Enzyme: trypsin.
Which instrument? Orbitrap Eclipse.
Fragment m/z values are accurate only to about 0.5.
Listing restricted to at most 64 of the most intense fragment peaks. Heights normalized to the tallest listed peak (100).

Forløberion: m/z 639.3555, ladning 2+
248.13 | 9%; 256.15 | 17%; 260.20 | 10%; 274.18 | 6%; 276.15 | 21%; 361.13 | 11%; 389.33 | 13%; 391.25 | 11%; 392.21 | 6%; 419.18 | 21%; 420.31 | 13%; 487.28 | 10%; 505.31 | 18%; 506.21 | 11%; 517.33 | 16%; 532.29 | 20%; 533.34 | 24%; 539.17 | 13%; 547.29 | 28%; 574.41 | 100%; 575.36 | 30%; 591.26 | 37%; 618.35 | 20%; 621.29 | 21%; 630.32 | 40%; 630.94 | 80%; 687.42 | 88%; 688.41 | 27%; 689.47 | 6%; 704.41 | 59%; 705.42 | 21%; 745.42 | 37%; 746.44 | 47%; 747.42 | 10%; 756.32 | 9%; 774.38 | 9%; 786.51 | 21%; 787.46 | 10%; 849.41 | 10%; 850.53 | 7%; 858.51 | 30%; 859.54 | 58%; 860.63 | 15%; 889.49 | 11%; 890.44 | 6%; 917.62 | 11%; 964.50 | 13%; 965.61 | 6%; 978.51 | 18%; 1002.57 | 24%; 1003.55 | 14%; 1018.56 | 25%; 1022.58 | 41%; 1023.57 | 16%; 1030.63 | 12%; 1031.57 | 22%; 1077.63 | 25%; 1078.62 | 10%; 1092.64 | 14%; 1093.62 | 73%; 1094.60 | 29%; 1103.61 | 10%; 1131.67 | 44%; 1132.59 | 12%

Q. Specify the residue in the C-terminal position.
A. R, that is, arginine.

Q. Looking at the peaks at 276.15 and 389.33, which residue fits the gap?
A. Spacing 113.18 -> leucine or isoleucine (L/I), residue mass 113.08.

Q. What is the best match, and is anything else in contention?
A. FVNMVLGQITR (confidence 0.99)

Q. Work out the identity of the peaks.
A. y2 = 276.15, b3 = 361.13, y3 = 389.33, y4 = 517.33, y5 = 574.41, y5+i = 575.36, b5 = 591.26, p-H2O²⁺ = 630.32, y6 = 687.42, y6+i = 688.41, b6 = 704.41, b6+i = 705.42, y7 = 786.51, y7+i = 787.46, b8 = 889.49, b8+i = 890.44, y8 = 917.62, b9 = 1002.57, b9+i = 1003.55, y9 = 1031.57, b10 = 1103.61

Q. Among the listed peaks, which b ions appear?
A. b3, b5, b6, b8, b9 and b10.

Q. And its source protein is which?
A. General transcription and DNA repair factor IIH subunit TFB2 (TFB2, Q02939), residues 370 to 380.